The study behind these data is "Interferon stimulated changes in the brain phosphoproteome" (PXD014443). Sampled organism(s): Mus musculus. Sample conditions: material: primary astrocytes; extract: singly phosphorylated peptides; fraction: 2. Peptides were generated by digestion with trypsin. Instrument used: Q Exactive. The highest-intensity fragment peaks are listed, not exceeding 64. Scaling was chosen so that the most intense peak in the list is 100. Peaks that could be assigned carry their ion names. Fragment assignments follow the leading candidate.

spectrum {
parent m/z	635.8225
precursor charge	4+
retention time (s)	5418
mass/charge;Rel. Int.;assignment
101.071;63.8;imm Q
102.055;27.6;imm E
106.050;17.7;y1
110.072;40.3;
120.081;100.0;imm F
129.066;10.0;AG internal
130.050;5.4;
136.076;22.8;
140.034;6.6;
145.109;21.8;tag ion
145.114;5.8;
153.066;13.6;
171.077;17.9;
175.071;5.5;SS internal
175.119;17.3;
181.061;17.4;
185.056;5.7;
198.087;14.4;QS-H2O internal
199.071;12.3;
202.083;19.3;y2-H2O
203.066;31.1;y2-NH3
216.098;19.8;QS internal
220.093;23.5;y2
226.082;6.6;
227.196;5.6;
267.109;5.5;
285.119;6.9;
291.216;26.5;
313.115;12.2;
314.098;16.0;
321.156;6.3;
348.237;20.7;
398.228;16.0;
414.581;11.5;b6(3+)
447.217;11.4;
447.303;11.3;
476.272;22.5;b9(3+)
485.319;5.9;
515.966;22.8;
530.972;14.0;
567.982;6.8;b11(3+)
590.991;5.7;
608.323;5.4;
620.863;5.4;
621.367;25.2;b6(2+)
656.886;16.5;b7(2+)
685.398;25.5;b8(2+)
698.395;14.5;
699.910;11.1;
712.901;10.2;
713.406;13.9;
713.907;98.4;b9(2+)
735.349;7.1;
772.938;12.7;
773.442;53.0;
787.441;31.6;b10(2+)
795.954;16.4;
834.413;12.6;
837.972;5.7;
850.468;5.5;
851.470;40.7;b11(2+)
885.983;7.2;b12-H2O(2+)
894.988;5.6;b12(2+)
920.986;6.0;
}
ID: (+144.10)-FK(+144.10)EK(+144.10)FEAGGFQSSQSTENS
How sure: 99%
Elemental formula: C103[13C]9H170N27[15N]3O37
Theoretical neutral mass: 2539.2556 Da
Error: +2.1 ppm
Backbone bonds with an ion: 9 of 18
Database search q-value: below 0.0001
Protein: Cytochrome c oxidase assembly factor 6 homolog (Coa6, Q8BGD8)
Residues: 61-79
Protein's organism: Mus musculus